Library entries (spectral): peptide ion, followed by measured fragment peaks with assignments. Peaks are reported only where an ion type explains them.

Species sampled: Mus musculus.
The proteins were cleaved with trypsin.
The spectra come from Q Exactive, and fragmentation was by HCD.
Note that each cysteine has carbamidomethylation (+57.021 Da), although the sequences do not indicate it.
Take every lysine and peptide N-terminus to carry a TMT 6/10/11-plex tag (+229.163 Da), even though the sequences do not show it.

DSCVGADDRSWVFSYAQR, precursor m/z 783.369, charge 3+
101.072 13 Imm-Q
112.087 15 Imm-R-NH3
120.081 38 Imm-F
136.076 46 Imm-Y
157.109 10 y1-H2O
158.093 26 y1-NH3
159.092 32 Imm-W
175.119 96 y1
200.103 12 int(AQ)
230.170 100 cleaved tag
274.119 9 int(SW)
286.151 15 y2-NH3
345.197 48 b1
357.189 9 y3-NH3
374.214 11 y3
404.234 11 a2
432.230 16 b2
537.279 10 y4
564.264 15 a3
592.260 39 b3
624.310 21 y5
650.334 54 y10++
663.333 16 a4
691.328 24 b4
699.340 9 y11-NH3++
707.847 64 y11++
708.349 70 y11++ iso1
748.351 18 b5
771.379 44 y6
789.361 10 b12++
791.387 9 a6
819.387 14 b6
870.447 28 y7
897.410 11 b14-H2O++
934.414 63 b7
1002.453 19 y17++
1049.442 16 b8
1056.528 14 y8
1143.561 19 y9
Confidence: near certain, 99%

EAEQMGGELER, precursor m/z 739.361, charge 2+
102.055 10 Imm-E
104.053 7 Imm-M
112.087 10 Imm-R-NH3
157.108 6 y1-H2O
158.092 17 y1-NH3
175.119 100 y1
187.072 6 int(GE)
201.087 6 int(AE)
215.139 9 int(EL-CO)
230.170 81 cleaved tag
243.134 10 int(EL)
244.093 11 int(GGE)
287.135 8 y2-NH3
304.161 6 y2
329.146 5 int(AEQ)
331.218 39 a1
359.213 57 b1
400.219 7 y3-NH3
402.256 8 a2
417.245 26 y3
430.250 23 b2
531.298 11 a3
559.292 34 b3
659.355 8 a4
660.326 9 y6
687.351 48 b4
730.852 5 precursor-NH3++
791.371 7 y7
818.392 13 b5
875.411 12 b6
902.406 7 y8-NH3
919.427 13 y8
932.434 15 b7
1033.481 7 a8
1048.475 6 y9
1061.477 24 b8
1119.509 17 y10
1174.568 6 b9
Confidence: near certain, 99%